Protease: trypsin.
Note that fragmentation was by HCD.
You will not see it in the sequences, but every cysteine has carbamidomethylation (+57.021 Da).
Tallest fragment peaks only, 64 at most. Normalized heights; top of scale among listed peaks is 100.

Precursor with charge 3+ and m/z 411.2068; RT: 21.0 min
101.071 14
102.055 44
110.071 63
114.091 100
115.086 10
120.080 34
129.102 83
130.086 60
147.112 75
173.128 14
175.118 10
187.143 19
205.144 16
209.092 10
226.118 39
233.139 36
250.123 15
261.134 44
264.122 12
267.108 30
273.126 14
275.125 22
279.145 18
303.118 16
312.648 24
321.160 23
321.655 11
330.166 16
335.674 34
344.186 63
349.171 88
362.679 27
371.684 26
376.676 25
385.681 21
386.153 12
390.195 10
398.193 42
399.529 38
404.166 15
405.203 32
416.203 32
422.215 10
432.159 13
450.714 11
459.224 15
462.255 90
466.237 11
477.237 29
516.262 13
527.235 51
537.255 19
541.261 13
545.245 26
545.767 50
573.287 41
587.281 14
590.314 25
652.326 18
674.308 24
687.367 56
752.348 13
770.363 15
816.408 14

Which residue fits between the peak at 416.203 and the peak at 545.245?
The match is glutamate (E): gap 129.042, residue mass 129.043.

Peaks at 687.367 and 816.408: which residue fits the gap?
The peaks are 129.041 apart, matching glutamate (E) with residue mass 129.043.

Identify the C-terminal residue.
Residue: lysine (K).

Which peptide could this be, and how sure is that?
#1 [+42.0106]-VHHEPQLSDK (prob. 99%)

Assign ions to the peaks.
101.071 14 imm Q
102.055 44 imm E
110.071 63 imm H
114.091 100 a1
115.086 10 ?
120.080 34 ?
129.102 83 y1-H2O
130.086 60 y1-NH3
147.112 75 y1
173.128 14 ?
175.118 10 ?
187.143 19 ?
205.144 16 ?
209.092 10 ?
226.118 39 int. PQ
233.139 36 ?
250.123 15 ?
261.134 44 b2-H2O
264.122 12 b4-H2O^2+
267.108 30 int. HE
273.126 14 b4^2+
275.125 22 int. HH
279.145 18 b2
303.118 16 ?
312.648 24 b5-H2O^2+
321.160 23 ?
321.655 11 b5^2+
330.166 16 ?
335.674 34 y6-NH3^2+
344.186 63 y6^2+
349.171 88 y3
362.679 27 ?
371.684 26 ?
376.676 25 b6-H2O^2+
385.681 21 b6^2+
386.153 12 int. HHE-H2O
390.195 10 ?
398.193 42 b3-H2O
399.529 38 ?
404.166 15 int. HHE
405.203 32 precursor-H2O^3+
416.203 32 b3
422.215 10 ?
432.159 13 ?
450.714 11 ?
459.224 15 ?
462.255 90 y4
466.237 11 ?
477.237 29 y8^2+
516.262 13 ?
527.235 51 b4-H2O
537.255 19 y9-NH3^2+
541.261 13 int. PQLSD
545.245 26 b4
545.767 50 y9^2+
573.287 41 y5-NH3
587.281 14 ?
590.314 25 y5
652.326 18 ?
674.308 24 ?
687.367 56 y6
752.348 13 b6-H2O
770.363 15 b6
816.408 14 y7

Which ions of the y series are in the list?
y1, y3, y4, y5, y6, y7, y8 and y9.

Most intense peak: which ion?
That's a1 at m/z 114.091, in other words the first residue (V), charge 1+, minus CO.

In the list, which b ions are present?
b2, b3, b4, b5 and b6.